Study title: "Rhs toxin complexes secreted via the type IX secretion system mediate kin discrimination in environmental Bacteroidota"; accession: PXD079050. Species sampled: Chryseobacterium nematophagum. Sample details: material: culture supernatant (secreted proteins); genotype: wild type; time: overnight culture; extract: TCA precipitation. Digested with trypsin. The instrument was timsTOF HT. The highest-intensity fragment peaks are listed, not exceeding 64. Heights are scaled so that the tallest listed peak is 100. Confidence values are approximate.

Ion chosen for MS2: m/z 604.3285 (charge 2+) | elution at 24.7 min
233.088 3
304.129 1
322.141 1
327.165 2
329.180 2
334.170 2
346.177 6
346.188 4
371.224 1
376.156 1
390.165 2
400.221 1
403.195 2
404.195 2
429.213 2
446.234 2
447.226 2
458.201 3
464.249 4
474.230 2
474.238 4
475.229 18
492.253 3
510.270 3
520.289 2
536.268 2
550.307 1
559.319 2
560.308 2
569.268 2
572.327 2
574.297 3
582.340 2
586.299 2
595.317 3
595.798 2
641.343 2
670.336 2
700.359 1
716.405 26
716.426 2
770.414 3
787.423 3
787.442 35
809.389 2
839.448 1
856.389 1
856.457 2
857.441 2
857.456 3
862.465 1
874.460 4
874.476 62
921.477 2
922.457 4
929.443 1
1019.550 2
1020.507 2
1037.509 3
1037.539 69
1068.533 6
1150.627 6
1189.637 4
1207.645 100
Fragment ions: 304.129 (int. YSA-18) | 322.141 (int. YSA) | 334.170 (b3) | 346.188 (y3) | 403.195 (b4-18) | 429.213 (int. KEGN) | 458.201 (y4-17) | 464.249 (a5) | 474.238 (b5-18) | 475.229 (y4) | 492.253 (b5) | 510.270 (y9-18^2) | 586.299 (y5-17) | 595.317 (precursor-18^2) | 716.405 (y6) | 770.414 (y7-17) | 787.442 (y7) | 856.457 (y8-18) | 857.441 (y8-17) | 857.456 (y8-18 isotope) | 862.465 (b8) | 874.476 (y8) | 1020.507 (y9-17) | 1037.539 (y9) | 1150.627 (y10) | 1207.645 (precursor)
ID: GIYSALKEGNR
Posterior probability: 99%
Runners-up: none found
Mods: none
Formula: C52H86N16O17
Calculated monoisotopic mass: 1206.6357 Da
Mass error: +5.6 ppm
Share of listed intensity explained: 81%
Cleavages seen: 7 of 10
Protein match: Uncharacterized protein (D1632_04400, A0A3M7LFU8)
Residues: 432-442
Observed mass: 1206.642 Da